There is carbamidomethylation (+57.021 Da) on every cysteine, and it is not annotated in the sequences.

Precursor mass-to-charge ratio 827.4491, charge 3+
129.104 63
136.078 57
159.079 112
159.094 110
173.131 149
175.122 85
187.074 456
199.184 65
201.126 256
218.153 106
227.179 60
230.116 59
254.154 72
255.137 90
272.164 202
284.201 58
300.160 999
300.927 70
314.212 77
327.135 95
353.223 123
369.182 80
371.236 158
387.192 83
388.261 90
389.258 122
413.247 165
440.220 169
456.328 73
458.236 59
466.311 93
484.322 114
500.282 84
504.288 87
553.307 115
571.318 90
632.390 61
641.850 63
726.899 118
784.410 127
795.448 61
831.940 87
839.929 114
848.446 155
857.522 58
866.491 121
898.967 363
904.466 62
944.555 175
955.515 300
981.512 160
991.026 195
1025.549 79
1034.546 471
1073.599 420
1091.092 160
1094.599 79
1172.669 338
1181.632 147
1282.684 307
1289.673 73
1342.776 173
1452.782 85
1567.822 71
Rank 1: DALLSALTQN(+0.98)GITSIDAYKDTLR
P(correct): 99%
Not ruled out: -
Monoisotopic mass: 2479.2806 Da
Error: +18.1 ppm
Matched intensity: 69%
Cleavages seen: 19 of 22
From protein: peptidylprolyl isomerase (BTBSAS_90081, A0A1D2KYS8)
Location: 97-119
Species: Brochothrix thermosphacta
Observed mass: 2479.325 Da
What each peak is: 175.122 y1, 389.258 y3, 504.288 y4, 632.390 y5, 795.448 y6, 866.491 y7, 981.512 y8, 1094.599 y9, 1181.632 y10, 1282.684 y11, 641.850 y11 2+, 1452.782 y13, 726.899 y13 2+, 1567.822 y14, 784.410 y14 2+, 848.446 y15 2+, 898.967 y16 2+, 955.515 y17 2+, 991.026 y18 2+, 1034.546 y19 2+, 1091.092 y20 2+, 187.074 b2, 300.160 b3, 413.247 b4, 500.282 b5, 571.318 b6, 839.929 y15-NH3 2+, 1025.549 y19-H2O 2+, 553.307 b6-H2O, 159.079 a2, 272.164 a3, 173.131 LS-CO internal, 199.184 LL-CO internal, 201.126 LS internal, 227.179 LL internal, 230.116 TQ internal, 314.212 LLS internal, 387.192 N(+0.98)GIT internal, 136.078 imm. Y

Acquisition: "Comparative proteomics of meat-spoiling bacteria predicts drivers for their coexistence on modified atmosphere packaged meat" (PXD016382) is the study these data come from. Experimental condition: material: bacterial cells; medium: meat simulation medium; time: exponential growth phase. Peptides were produced with trypsin as the protease. Setup: Q Exactive HF-X, HCD.